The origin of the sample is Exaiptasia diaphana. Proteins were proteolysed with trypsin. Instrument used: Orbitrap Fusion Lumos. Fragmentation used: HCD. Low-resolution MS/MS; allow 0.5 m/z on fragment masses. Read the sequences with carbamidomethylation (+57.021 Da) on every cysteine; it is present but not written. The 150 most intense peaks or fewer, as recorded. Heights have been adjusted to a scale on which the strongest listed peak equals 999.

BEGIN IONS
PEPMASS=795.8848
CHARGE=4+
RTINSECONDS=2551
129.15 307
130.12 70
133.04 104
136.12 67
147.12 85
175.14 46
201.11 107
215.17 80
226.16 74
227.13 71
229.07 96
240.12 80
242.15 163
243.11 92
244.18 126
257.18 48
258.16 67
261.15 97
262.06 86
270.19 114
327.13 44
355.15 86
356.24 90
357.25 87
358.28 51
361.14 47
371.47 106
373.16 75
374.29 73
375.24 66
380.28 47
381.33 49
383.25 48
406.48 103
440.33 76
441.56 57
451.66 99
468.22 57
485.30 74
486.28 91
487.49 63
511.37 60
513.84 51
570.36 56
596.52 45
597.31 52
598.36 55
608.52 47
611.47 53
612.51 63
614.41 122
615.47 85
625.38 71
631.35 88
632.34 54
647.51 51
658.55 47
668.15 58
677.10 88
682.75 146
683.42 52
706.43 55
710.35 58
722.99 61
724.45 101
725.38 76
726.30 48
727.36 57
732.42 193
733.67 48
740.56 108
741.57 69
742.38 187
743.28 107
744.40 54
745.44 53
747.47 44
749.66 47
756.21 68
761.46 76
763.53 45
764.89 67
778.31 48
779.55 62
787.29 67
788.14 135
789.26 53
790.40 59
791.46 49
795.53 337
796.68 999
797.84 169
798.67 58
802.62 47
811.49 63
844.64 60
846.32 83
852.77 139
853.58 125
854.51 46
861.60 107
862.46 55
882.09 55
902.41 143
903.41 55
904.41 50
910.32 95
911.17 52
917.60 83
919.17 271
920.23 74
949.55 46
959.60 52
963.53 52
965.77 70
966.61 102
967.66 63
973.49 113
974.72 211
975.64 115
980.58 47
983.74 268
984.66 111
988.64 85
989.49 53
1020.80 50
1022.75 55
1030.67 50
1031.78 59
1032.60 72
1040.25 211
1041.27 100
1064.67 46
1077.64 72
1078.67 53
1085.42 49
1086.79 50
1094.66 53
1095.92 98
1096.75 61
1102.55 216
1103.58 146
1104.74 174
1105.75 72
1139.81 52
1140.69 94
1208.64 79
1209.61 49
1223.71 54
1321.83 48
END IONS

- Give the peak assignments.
  y1 (147.12), y2 (261.15), y3 (374.29), y4 (511.37), y5 (625.38), y6 (724.45), y8 (966.61), y9 (1094.66), y10 (1223.71), y14(2+) (861.60), y15(2+) (919.17), y16(2+) (983.74), y17(2+) (1040.25), y18(2+) (1104.74), b2 (257.18), b3 (356.24), b4 (485.30), b5 (614.41), b6 (742.38), b7 (902.41), b8 (973.49), b9 (1102.55), b10(2+) (608.52), y6-H2O (706.43), y8-NH3 (949.55), y9-NH3 (1077.64), b5-NH3 (597.31), y1-H2O or b2(2+) (129.15), b6 M+1 (743.28), b7 M+1 (903.41), y8 M+1 (967.66), y9-NH3 M+1 (1078.67), b9 M+1 (1103.58)

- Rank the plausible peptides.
  #1 KQVEEQCAELEDQLQEEQNKVNHLNK	firm, 99%

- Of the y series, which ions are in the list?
  y1, y2, y3, y4, y5, y6, y8, y9, y10, y14, y15, y16, y17 and y18.

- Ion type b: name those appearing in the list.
  b2, b3, b4, b5, b6, b7, b8, b9 and b10.

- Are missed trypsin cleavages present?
  n = 2; after K1 and K20.

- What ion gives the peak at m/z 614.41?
  What appears at m/z 614.41 is b5, namely the first 5 residues (KQVEE), charge 1+.